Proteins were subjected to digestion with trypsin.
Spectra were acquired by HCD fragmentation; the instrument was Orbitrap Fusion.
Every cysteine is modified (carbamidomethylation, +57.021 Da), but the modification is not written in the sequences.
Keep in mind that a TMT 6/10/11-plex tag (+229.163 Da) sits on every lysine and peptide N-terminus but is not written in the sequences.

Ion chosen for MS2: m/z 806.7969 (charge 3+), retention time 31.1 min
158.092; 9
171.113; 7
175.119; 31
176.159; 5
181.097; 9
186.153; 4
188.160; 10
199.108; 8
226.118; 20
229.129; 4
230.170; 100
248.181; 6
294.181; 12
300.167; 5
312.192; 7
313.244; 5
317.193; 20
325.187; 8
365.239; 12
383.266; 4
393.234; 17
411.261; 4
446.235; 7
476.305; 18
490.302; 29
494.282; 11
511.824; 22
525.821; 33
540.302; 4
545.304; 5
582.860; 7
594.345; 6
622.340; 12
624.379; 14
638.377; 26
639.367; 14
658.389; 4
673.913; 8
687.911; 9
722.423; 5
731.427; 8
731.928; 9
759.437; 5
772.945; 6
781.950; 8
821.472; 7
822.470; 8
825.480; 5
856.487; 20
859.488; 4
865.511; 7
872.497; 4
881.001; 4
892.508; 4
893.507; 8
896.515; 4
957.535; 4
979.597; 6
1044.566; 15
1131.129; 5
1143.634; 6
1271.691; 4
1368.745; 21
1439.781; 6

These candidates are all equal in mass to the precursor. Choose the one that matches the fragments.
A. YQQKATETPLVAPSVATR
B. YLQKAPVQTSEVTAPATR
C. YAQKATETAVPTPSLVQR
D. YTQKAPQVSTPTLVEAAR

Pick D, YTQKAPQVSTPTLVEAAR.

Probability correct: 99%
Matched peaks:
158.092: y1-NH3
171.113: internal-TP-CO
175.119: y1
181.097: internal-TP-H2O
199.108: internal-TP
226.118: internal-PQ
229.129: y2-NH3
230.170: tag ion
294.181: internal-PTL-H2O
300.167: y3-NH3
312.192: internal-PTL
317.193: y3
325.187: internal-PQV
365.239: a1
393.234: b1
411.261: internal-PTLV
446.235: y4
490.302: b4++
494.282: b2
525.821: b5++
540.302: internal-PTLVE
545.304: y5
594.345: a3
622.340: b3
638.377: b7++
658.389: y6
687.911: b8++
722.423: b9-H2O++
731.427: b9++
731.928: b9++ isotope
759.437: y7
772.945: b10-H2O++
781.950: b10++
821.472: b11-H2O++
856.487: y8
881.001: b12++
957.535: y9
979.597: b4
1044.566: y10
1143.634: y11
1271.691: y12
1368.745: y13
1439.781: y14